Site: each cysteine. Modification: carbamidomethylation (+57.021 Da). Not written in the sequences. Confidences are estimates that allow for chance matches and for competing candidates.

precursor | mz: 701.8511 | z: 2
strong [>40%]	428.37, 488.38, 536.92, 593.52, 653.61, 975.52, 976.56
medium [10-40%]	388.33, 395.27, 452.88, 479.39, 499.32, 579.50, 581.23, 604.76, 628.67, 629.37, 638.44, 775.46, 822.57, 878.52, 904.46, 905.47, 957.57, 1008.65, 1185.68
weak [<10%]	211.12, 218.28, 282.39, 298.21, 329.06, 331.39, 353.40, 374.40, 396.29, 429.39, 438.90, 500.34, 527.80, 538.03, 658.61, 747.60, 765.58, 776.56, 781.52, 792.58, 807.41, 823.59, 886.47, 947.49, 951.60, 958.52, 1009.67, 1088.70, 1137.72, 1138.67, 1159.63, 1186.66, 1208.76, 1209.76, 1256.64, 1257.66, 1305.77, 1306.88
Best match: PPAEGEGHEAPIAK
Posterior probability: 0.99
Chemical formula: C61H95N17O21
Calculated mass: 1401.6888 Da
Share of listed intensity explained: 81%
Assigned peaks: 218.28: y(2), 331.39: y(3), 374.40: y(7)-18^2+, 388.33: b(8)^2+, 395.27: b(4), 428.37: y(4), 429.39: y(4) isotope, 452.88: b(9)^2+, 488.38: b(10)^2+, 499.32: y(5), 500.34: y(5) isotope, 536.92: b(11)^2+, 581.23: b(6), 593.52: b(12)^2+, 604.76: y(12)^2+, 638.44: b(7), 653.61: y(13)^2+, 747.60: y(7)-18, 765.58: y(7), 775.46: b(8), 776.56: b(8) isotope, 822.57: y(8), 823.59: y(8) isotope, 886.47: b(9)-18, 904.46: b(9), 905.47: b(9) isotope, 947.49: a(10), 951.60: y(9), 957.57: b(10)-18, 975.52: b(10), 976.56: b(10) isotope, 1008.65: y(10), 1009.67: y(10) isotope, 1137.72: y(11), 1185.68: b(12), 1186.66: b(12) isotope, 1208.76: y(12), 1209.76: y(12) isotope, 1256.64: b(13), 1257.66: b(13) isotope, 1305.77: y(13), 1306.88: y(13) isotope

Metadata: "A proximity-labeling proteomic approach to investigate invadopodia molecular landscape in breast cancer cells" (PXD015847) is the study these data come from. This one is from Homo sapiens. Conditions of this sample: strain: MDA-MB-231; material: cells; extract: avidin pulldown of biotinylated proteins. Digestion enzyme: trypsin. Mass spectrometer: LTQ Orbitrap Velos. Fragments were measured at unit resolution, so match them within 0.5 m/z.